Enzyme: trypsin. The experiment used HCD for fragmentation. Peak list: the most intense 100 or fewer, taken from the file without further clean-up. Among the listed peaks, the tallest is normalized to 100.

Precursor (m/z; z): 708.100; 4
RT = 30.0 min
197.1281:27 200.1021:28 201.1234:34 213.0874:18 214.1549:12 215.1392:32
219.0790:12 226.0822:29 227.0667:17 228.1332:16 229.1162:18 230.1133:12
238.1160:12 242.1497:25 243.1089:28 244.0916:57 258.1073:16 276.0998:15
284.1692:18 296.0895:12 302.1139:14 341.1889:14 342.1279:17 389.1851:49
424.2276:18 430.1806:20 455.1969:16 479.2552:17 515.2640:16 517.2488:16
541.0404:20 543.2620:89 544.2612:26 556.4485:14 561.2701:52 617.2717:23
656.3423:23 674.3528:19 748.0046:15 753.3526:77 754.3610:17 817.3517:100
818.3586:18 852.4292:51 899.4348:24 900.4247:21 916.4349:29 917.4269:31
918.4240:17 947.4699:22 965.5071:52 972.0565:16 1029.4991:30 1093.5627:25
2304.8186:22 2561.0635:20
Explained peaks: 284.1692 (y2 +HK) | 341.1889 (y3 +G) | 617.2717 (y5 +EM(ox)) | 817.3517 (y7 +AE) | 1029.4991 (y9 +LV) | 242.1497 (b3 +LGA) | 389.1851 (b4 +M(ox)) | 561.2701 (b6 +AT) | 674.3528 (b7 +I) | 424.2276 (y4-64) | 753.3526 (y7-64) | 965.5071 (y9-64) | 1093.5627 (y10-64) | 543.2620 (b6-18) | 656.3423 (b7-18) | 899.4348 (b9-17) | 214.1549 (a3) | 276.0998 (internal-GAM(ox)) | 544.2612 (b6-18+i) | 754.3610 (y7-64+i) | 818.3586 (y7+i)
Call: LGAM(ox)ATINQVIDQETAQLVAEEM(ox)GHK
Certainty: strong, 90%
Chemical formula: C118H197N33O43S2
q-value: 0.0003
Neutral mass: 2828.371 Da